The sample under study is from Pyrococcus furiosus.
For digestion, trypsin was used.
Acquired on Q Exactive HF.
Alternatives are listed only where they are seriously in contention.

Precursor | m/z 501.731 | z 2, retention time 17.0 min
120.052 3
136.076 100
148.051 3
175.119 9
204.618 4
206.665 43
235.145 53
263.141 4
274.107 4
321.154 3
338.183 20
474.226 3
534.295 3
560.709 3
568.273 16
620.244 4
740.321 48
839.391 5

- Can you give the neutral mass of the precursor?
  The m/z less the proton mass (1.00728), all multiplied by 2, is 1001.447 Da.

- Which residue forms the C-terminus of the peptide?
  Residue: arginine (R).

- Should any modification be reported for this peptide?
  No modifications to list.

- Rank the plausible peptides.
  YVGDTEYR
Certainty: confident

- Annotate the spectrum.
  imm Y (136.08), y1 (175.12), a2 (235.15), b2 (263.14), y2-NH3 (321.15), y2 (338.18), y4 (568.27), y6 (740.32), y7 (839.39)